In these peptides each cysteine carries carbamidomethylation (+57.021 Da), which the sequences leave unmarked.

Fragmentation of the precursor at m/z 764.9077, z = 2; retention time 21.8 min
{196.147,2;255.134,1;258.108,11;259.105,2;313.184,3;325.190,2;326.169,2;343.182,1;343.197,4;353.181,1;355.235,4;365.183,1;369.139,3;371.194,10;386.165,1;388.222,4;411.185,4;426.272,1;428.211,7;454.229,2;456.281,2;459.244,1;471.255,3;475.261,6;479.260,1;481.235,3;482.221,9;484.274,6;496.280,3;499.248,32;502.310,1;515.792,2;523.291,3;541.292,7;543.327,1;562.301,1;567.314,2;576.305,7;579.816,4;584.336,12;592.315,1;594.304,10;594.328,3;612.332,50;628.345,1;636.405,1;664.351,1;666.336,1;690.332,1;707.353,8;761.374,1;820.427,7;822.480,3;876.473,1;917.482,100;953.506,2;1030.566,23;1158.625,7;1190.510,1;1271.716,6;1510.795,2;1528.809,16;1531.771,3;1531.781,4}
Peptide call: ADALQLPLMTSVNR
Conf.: 99%
Chemical formula: C65H113N19O21S | Theoretical neutral mass: 1527.8079 Da | Precursor error: -4.6 ppm | Share of listed intensity explained: 80% | Cleavages seen: 8 of 13 | Protein: Riboflavin biosynthesis protein RibBA (ribBA, B2UNE8) | Location: 69-82 | Organism: Akkermansia muciniphila | Measured neutral mass: 1527.801 Da
Peak labels:
917.482	y8
612.332	b6
499.248	b5
1030.566	y9
1528.809	precursor
584.336	a6
258.108	b3
371.194	b4
482.221	b5-NH3
707.353	y6
820.427	y7
576.305	y5
428.211	internal-DALQ
1158.625	y10
475.261	y4
1271.716	y11
343.197	a4
355.235	internal-LQL
579.816	y10++
471.255	a5
481.235	b5-H2O
594.328	b6-H2O
313.184	internal-ALQ
822.480	b8
953.506	b9
515.792	y9++
353.181	b4-H2O
459.244	y8++
426.272	internal-ALQL

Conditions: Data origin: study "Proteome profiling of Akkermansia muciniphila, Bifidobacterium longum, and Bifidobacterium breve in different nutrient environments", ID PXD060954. In terms of species, the sample is from Akkermansia muciniphila ATCC BAA-835. Sample conditions: strain: ATCC BAA-835; treatment: monoculture; medium: BHI base medium; material: cell pellet; time: 24 h. The digesting enzyme was trypsin. Instrument | timsTOF Pro.